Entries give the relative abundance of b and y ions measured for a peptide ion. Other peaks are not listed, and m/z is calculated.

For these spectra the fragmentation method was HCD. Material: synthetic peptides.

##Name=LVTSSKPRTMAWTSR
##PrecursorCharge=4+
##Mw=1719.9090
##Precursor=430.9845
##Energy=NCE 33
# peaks
175.119   290 (y1+)
182.103   10 (y3++)
213.160   170 (b2+)
262.151   190 (y2+)
275.143   10 (y4++)
314.207   20 (b3+)
363.199   500 (y3+)
440.900   30 (y11+++)
469.910   170 (y12+++)
487.262   30 (b13+++)
503.593   290 (y13+++)
504.756   40 (y8++)
536.616   50 (y14+++)
549.278   160 (y4+)
553.282   1000 (y9++)
586.826   20 (b11++)
617.330   180 (y10++)
620.315   100 (y5+)
660.846   700 (y11++)
704.362   880 (y12++)
751.356   30 (y6+)
754.886   400 (y13++)
852.403   50 (y7+)
$$$$

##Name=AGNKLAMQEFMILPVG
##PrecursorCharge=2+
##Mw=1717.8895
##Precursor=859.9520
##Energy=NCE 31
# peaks
175.108   50 (y2+)
272.160   1000 (y3+)
371.204   30 (b4+)
385.245   90 (y4+)
472.237   60 (b9++)
484.288   80 (b5+)
545.771   80 (b10++)
555.325   70 (b6+)
611.291   40 (b11++)
686.365   60 (b7+)
724.375   60 (b13++)
814.424   70 (b8+)
943.467   70 (b9+)
1090.535   110 (b10+)
1221.575   210 (b11+)
1334.660   150 (b12+)
1447.744   100 (b13+)
$$$$

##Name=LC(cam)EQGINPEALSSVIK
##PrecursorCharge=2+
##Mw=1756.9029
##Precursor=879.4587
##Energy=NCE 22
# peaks
147.113   80 (y1+)
260.197   100 (y2+)
274.122   320 (b2+)
359.265   30 (y3+)
403.165   190 (b3+)
446.297   80 (y4+)
531.223   250 (b4+)
533.329   220 (y5+)
588.245   170 (b5+)
646.413   100 (y6+)
678.380   60 (y13++)
701.329   490 (b6+)
717.451   80 (y7+)
742.901   200 (y14++)
815.372   420 (b7+)
822.917   140 (y15++)
846.493   30 (y8+)
912.424   10 (b8+)
943.546   1000 (y9+)
1041.467   40 (b9+)
1057.589   930 (y10+)
1112.504   60 (b10+)
1170.673   120 (y11+)
1225.588   80 (b11+)
1227.694   390 (y12+)
1312.620   20 (b12+)
1355.753   140 (y13+)
1484.796   180 (y14+)
1498.721   30 (b14+)
1611.805   30 (b15+)
$$$$

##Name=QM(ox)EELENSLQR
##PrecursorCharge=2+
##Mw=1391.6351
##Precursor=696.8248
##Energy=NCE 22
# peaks
175.119   224 (y1+)
276.101   224 (b2+)
303.178   290 (y2+)
405.144   66 (b3+)
416.262   171 (y3+)
494.757   13 (y8++)
503.294   329 (y4+)
534.186   66 (b4+)
559.278   92 (y9++)
617.337   750 (y5+)
632.796   66 (y10++)
746.379   1000 (y6+)
776.313   66 (b6+)
859.463   645 (y7+)
890.356   26 (b7+)
988.506   276 (y8+)
1090.472   13 (b9+)
1117.548   474 (y9+)
1218.531   26 (b10+)
1264.584   13 (y10+)
$$$$

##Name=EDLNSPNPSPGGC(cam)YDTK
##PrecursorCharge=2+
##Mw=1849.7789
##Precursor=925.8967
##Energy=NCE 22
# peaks
147.113   70 (y1+)
245.077   60 (b2+)
248.160   210 (y2+)
358.161   70 (b3+)
363.187   110 (y3+)
472.204   160 (b4+)
526.251   80 (y4+)
541.235   360 (y10++)
559.236   490 (b5+)
646.782   320 (y12++)
656.289   20 (b6+)
686.281   40 (y5+)
690.298   200 (y13++)
743.303   50 (y6+)
747.320   160 (y14++)
770.332   270 (b7+)
800.324   50 (y7+)
803.862   190 (y15++)
861.375   20 (y16++)
867.384   30 (b8+)
897.377   1000 (y8+)
954.416   300 (b9+)
984.409   80 (y9+)
1081.462   670 (y10+)
1108.491   10 (b11+)
1165.512   10 (b12+)
1195.505   60 (y11+)
1292.558   710 (y12+)
1325.543   20 (b13+)
1379.590   170 (y13+)
1493.633   30 (y14+)
1603.633   50 (b15+)
1704.681   20 (b16+)
$$$$

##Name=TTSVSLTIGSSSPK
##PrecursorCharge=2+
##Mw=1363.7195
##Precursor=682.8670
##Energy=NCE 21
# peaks
147.113   20 (y1+)
203.103   530 (b2+)
244.166   170 (y2+)
290.135   120 (b3+)
331.198   220 (y3+)
389.203   190 (b4+)
418.230   70 (y4+)
476.235   120 (b5+)
488.769   20 (y10++)
505.262   200 (y5+)
538.303   20 (y11++)
562.283   600 (y6+)
581.819   170 (y12++)
589.319   100 (b6+)
632.343   40 (y13++)
675.367   370 (y7+)
690.367   60 (b7+)
776.415   730 (y8+)
803.451   40 (b8+)
860.472   40 (b9+)
889.499   340 (y9+)
976.531   1000 (y10+)
1034.536   30 (b11+)
1075.599   170 (y11+)
1121.568   30 (b12+)
1162.631   550 (y12+)
$$$$

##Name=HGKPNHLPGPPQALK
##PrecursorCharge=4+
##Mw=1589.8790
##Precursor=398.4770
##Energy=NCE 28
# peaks
147.113   70 (y1+)
195.088   20 (b2+)
260.197   30 (y2+)
278.676   20 (y5++)
313.503   50 (b9+++)
323.183   10 (b3+)
327.203   90 (y6++)
331.234   90 (y3+)
336.172   60 (b6++)
345.854   20 (b10+++)
392.714   500 (b7++)
404.240   10 (y8++)
459.293   50 (y4+)
469.751   1000 (b9++)
518.278   20 (b10++)
534.278   10 (b5+)
556.345   510 (y5+)
653.398   30 (y6+)
671.337   20 (b6+)
710.420   30 (y7+)
784.421   20 (b7+)
$$$$

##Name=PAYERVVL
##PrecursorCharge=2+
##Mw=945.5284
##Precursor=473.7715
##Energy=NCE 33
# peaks
132.102   50 (y1+)
169.097   270 (b2+)
231.170   20 (y2+)
309.156   140 (b5++)
332.160   20 (b3+)
358.690   130 (b6++)
408.224   70 (b7++)
486.340   90 (y4+)
615.382   160 (y5+)
617.304   60 (b5+)
716.373   90 (b6+)
778.446   880 (y6+)
815.441   40 (b7+)
849.483   1000 (y7+)
$$$$